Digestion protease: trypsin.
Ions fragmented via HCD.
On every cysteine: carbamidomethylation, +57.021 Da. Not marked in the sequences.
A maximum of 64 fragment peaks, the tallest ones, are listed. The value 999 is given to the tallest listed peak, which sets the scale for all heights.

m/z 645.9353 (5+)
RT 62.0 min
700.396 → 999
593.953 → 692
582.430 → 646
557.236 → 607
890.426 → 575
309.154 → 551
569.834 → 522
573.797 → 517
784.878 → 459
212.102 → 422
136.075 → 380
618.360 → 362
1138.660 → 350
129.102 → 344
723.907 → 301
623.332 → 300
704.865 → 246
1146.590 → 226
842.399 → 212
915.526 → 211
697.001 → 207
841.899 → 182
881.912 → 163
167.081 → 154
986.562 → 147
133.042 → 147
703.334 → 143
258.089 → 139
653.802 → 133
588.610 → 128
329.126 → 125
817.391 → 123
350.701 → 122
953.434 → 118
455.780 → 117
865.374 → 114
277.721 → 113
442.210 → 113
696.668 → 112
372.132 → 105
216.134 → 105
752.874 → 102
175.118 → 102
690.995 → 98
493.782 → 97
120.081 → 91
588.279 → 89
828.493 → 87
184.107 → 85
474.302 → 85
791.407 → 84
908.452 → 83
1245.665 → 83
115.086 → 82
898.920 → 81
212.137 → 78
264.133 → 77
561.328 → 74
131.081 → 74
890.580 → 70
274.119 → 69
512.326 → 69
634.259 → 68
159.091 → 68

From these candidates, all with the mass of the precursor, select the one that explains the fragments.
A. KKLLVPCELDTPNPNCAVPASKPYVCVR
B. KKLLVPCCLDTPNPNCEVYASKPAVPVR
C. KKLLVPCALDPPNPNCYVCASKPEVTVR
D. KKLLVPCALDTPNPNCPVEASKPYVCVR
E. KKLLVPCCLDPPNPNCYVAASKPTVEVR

Choice C, KKLLVPCALDPPNPNCYVCASKPEVTVR. Series b and y, matched ions: 3 for A, 3 for B, 26 for C, 8 for D and 9 for E.

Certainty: 0.99
Explained peaks:
  129.102 b2 2+
  133.042 imm C(cam)
  136.075 imm Y
  175.118 y1
  184.107 PN-CO internal
  212.102 PN internal
  216.134 SK internal
  258.089 PC internal
  309.154 PPN internal
  329.126 PCA internal
  350.701 y6 2+
  372.132 PNC internal
  442.210 PCAL internal
  455.780 b8 2+
  474.302 y4
  493.782 y9 2+
  512.326 b9 2+
  557.236 PCALD internal
  569.834 b10 2+
  573.797 y10 2+
  582.430 b5
  593.953 y15 3+
  618.360 b11 2+
  623.332 y11 2+
  634.259 PNCYV internal
  696.668 y18 3+
  697.001 y18 3+ 13C
  700.396 y6
  704.865 y12 2+
  723.907 b13 2+
  784.878 y13 2+
  828.493 y7
  841.899 y14 2+
  842.399 y14 2+ 13C
  881.912 y15-NH3 2+
  890.426 y15 2+
  915.526 y8
  986.562 y9
  1138.660 b10
  1146.590 y10
  1245.665 y11